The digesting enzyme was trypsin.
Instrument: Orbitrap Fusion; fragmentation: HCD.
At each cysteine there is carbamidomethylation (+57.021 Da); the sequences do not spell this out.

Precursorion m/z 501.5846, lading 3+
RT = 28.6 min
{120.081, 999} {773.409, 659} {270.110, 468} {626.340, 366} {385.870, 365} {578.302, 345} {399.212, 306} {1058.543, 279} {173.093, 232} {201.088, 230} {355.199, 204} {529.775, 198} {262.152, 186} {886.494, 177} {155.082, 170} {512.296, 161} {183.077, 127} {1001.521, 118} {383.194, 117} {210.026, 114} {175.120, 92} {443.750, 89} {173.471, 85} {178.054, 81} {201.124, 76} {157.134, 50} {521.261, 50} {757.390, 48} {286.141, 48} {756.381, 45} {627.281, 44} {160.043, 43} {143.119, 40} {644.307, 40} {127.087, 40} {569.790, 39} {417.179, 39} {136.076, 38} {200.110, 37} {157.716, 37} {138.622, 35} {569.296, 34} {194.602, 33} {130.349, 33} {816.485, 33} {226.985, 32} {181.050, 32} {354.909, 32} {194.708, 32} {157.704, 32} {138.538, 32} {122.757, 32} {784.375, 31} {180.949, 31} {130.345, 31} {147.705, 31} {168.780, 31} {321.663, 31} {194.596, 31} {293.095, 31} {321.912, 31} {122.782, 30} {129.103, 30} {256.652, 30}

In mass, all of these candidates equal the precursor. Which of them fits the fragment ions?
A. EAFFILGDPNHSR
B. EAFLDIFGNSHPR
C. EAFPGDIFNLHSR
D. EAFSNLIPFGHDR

The answer is C. Matches (b and y ions) = 6 for A, 3 for B, 15 for C and 3 for D.

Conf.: 99%
Labelled peaks: 175.12 (y1); 262.15 (y2); 399.21 (y3); 200.11 (y3^2); 512.30 (y4); 256.65 (y4^2); 626.34 (y5); 773.41 (y6); 886.49 (y7); 443.75 (y7^2); 1001.52 (y8); 1058.54 (y9); 529.78 (y9^2); 578.30 (y10^2); 385.87 (y10^3); 201.09 (b2); 756.38 (y6-NH3); 521.26 (y9-NH3^2); 569.30 (y10-H2O^2); 569.79 (y10-NH3^2); 183.08 (b2-H2O); 173.09 (a2); 127.09 (int PG-CO); 155.08 (int PG); 270.11 (int PGD); 286.14 (int GDI); 383.19 (int PGDI); 417.18 (int FPGD); 644.31 (int PGDIFN); 120.08 (imm F)